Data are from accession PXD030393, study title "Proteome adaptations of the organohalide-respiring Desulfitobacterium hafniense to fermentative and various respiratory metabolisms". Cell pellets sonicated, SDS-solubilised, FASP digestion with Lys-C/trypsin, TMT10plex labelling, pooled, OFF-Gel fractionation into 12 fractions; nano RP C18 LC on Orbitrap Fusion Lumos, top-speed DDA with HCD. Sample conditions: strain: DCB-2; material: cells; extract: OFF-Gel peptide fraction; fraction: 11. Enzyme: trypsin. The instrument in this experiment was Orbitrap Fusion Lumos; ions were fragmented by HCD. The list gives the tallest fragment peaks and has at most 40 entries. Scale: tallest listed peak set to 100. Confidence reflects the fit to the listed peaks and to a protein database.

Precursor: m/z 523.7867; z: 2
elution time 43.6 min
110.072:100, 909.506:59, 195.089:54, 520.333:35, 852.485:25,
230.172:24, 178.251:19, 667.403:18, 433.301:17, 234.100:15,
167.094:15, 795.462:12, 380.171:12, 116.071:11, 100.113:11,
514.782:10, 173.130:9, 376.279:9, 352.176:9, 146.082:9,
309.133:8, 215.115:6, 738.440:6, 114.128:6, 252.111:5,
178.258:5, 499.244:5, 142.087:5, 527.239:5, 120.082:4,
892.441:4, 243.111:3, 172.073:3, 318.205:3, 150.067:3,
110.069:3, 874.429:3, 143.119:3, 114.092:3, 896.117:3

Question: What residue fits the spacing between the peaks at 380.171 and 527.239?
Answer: For a gap of 147.068, the match is phenylalanine (F), with residue mass 147.068.

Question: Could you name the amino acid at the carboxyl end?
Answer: Lysine, written K.

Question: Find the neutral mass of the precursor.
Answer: 1045.559 Da, i.e. (m/z − 1.00728) × 2.

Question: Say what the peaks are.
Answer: y1 +K[TMT6plex] (376.279), y2 +G (433.301), y3 +S (520.333), y4 +F (667.403), y5 +A (738.440), y6 +G (795.462), y7 +G (852.485), y8 +G (909.506), b2 +HG (195.089), b3 +G (252.111), b4 +G (309.133), b5 +A (380.171), b6 +F (527.239), b3-H2O (234.100), a2 (167.094), a5 (352.176), a6 (499.244), precursor-H2O^2 (514.782), internal GGG (172.073), internal GGGA (243.111), imm(H) (110.072), imm(F) (120.082), cleaved tag (230.172)

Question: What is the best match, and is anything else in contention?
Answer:
  HGGGAFSGK[TMT6plex]: confident

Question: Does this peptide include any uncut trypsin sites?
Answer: No missed sites.

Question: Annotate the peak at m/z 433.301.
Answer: m/z 433.301 = y2; the last 2 residues (GK), charge 1+.

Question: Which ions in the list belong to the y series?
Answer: y1, y2, y3, y4, y5, y6, y7 and y8.

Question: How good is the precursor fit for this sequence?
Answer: The calculated m/z comes out at 523.7827, for an error of +7.7 ppm.